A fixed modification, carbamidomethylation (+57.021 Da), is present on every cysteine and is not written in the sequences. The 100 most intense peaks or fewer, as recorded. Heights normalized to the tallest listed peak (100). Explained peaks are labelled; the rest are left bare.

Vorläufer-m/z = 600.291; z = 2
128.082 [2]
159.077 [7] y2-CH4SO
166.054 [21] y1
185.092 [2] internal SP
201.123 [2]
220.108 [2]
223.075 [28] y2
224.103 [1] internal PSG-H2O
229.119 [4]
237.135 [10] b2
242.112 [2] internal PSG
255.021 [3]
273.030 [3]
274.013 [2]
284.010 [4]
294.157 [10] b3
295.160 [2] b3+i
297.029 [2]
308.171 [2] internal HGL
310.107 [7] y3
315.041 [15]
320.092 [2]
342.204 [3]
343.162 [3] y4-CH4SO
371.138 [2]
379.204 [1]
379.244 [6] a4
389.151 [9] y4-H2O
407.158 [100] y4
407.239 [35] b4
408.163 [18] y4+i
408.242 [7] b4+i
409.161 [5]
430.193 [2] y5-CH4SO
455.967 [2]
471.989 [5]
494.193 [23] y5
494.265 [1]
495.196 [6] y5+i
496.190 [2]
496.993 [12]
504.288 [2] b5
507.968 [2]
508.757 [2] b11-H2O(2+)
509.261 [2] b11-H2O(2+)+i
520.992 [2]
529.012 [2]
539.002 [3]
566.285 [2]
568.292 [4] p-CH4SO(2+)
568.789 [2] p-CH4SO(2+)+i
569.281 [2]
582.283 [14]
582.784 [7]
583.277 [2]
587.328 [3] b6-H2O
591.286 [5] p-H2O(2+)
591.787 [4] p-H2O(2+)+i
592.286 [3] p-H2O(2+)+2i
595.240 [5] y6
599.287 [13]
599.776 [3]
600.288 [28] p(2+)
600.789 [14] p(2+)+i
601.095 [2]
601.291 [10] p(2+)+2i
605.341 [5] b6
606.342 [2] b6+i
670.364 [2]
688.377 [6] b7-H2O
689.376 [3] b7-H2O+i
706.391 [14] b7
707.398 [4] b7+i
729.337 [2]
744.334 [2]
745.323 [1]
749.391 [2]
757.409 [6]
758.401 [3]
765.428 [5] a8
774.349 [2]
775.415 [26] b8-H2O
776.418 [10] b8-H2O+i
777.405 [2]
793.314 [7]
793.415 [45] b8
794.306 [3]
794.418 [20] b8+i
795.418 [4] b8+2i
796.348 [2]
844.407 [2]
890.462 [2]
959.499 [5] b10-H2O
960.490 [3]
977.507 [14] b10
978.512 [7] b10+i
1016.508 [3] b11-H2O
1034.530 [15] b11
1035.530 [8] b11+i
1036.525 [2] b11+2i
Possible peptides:
1. VHGLPTTSPSGM[Oxidation] | almost certain, 99%
Chemical formula: C50H82N14O18S; Monoisotopic mass: 1198.5652 Da; Bond coverage: 10 of 11; Protein match: Transcription factor EB (TFEB, P19484); Location: 325-336; Neutral mass: 1198.567 Da

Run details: The sample under study is from Homo sapiens. Dissociation method: HCD.